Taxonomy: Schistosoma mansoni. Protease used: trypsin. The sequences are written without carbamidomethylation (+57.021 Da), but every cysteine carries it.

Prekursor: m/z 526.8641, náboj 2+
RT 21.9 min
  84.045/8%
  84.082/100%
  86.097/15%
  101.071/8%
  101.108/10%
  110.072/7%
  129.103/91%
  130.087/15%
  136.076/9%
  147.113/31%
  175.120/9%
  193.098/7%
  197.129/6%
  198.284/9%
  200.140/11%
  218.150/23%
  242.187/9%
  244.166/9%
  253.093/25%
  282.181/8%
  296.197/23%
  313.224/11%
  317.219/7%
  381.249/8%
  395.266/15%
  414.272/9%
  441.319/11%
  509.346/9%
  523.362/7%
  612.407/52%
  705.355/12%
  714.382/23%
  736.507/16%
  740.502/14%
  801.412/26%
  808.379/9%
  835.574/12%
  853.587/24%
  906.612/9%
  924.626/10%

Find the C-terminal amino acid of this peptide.
K = lysine.

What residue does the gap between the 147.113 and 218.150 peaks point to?
The difference is 71.037, which corresponds to alanine (A), residue mass 71.037.

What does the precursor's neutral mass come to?
1051.714 Da, calculated as (m/z − 1.00728) × 2.

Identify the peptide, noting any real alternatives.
{"KALKPVVVAK": "high, 99%"}

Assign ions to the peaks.
147.113 y1, 218.150 y2, 317.219 y3, 612.407 y6, 740.502 y7, 853.587 y8, 924.626 y9, 200.140 b2, 313.224 b3, 441.319 b4, 736.507 b7, 835.574 b8, 906.612 b9, 129.103 y1-18, 130.087 y1-17, 296.197 b3-17, 101.108 a1, 197.129 int. PV, 242.187 int. LK, 395.266 int. PVVV, 84.082 Imm-K-17, 86.097 Imm-L/I